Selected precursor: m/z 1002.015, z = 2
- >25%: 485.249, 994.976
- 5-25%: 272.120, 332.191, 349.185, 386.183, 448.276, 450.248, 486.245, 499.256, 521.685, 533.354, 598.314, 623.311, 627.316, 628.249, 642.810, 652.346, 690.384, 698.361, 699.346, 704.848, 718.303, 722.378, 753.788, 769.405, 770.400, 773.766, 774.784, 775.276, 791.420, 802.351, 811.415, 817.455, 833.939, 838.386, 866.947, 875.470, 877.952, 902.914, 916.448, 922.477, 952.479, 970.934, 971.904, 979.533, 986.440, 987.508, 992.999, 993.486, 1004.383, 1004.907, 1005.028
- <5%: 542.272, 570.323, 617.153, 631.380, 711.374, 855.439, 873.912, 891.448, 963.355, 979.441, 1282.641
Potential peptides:
1. TFHVGGVAGGISEESSIVTR: very likely, 90%
Modified residues: none
Elemental formula: C86H139N25O30
Cleavages seen: 7 of 19
Precursor neutral mass: 2002.015 Da
Residues whose order the peaks leave open: T1-F2, G6-V7, G9-E13, E14-R20
Assigned peaks: 386.183 = b3+ | 485.249 = b4+ | 542.272 = b5+ | 698.361 = b7+ | 722.378 = y15-H2O++ | 769.405 = b8+ | 791.420 = y7+ | 877.952 = y18++ | 992.999 = parent-H2O++ | 993.486 = parent-NH3++

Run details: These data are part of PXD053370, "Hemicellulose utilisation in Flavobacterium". Sample species: Flavobacterium sp. F52. Protein digestion was performed with trypsin. The peptides were measured on Orbitrap Fusion.